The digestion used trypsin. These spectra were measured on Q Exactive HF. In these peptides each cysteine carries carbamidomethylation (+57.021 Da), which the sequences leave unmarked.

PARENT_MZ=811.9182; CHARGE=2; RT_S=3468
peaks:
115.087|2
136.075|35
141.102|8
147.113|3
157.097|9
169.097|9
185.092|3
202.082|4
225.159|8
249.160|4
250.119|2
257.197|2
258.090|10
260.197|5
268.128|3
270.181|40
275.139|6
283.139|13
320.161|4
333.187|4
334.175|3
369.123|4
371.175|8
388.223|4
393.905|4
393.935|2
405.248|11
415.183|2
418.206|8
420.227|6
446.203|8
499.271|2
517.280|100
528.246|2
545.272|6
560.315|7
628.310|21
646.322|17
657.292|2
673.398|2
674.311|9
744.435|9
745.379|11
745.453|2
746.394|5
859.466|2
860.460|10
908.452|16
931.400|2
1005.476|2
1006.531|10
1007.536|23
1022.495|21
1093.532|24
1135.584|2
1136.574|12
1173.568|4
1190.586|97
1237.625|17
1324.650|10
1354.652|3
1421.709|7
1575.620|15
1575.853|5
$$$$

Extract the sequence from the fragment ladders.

For precursor m/z 811.9182 and charge 2+: neutral mass 1621.822 Da.

Here is the y series, read from the C-terminus and starting from water plus a proton (19.018):
y1 147.113: +128.095 = K
y2 260.197: +113.084 = L/I
y3 420.227: +160.030 = C(+57.02)
y4 517.280: +97.053 = P
y5 646.322: +129.042 = E
y7 908.452: +262.130 = a gap that could be V + Y
y8 1022.495: +114.043 = N
y9 1093.532: +71.037 = A
y10 1190.586: +97.054 = P
From the final y ion to the whole peptide (MH+): 432.24 = a gap, left open

b ladder from the N-terminus, baseline proton = 1.007:
b ion 157.097: +156.090 = a gap that could be R, or G + V
b ion 270.181: +113.084 = L/I

b 270.181 plus y 1190.586 differs from the neutral mass plus two protons by 163.07 = Y

These steps get as far as <gap 156.090>LYPAN<gap 262.130>EPCLK, leaving the gaps open. Each L may be isoleucine.

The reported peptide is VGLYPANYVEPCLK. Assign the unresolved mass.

The gap of 156.090 is VG, calculated 156.090.
The gap of 262.130 is YV, calculated 262.132.
Its calculated mass is 1621.817 Da, and the precursor gives 1621.822.

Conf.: 99%
Annotation: 136.08 = imm. Y | 141.10 = internal PA-CO | 147.11 = y1 | 157.10 = b2 | 169.10 = internal PA | 258.09 = internal PC | 260.20 = y2 | 270.18 = b3 | 283.14 = internal PAN | 334.18 = internal GLY | 371.18 = internal PCL | 420.23 = y3 | 446.20 = internal YPAN | 499.27 = y4-H2O | 517.28 = y4 | 545.27 = internal PANYV | 628.31 = y5-H2O | 646.32 = y5 | 674.31 = internal PANYVE | 908.45 = y7 | 1005.48 = y8-NH3 | 1022.50 = y8 | 1093.53 = y9 | 1173.57 = y10-NH3 | 1190.59 = y10
Likely co-fragmented peptide: SNPSTEFDALNLTGR, 2+, precursor 811.39. Ions: 202.08 = b2 | 333.19 = y3 | 560.32 = y5 | 673.40 = y6 | 744.44 = y7 | 859.47 = y8 | 1006.53 = y9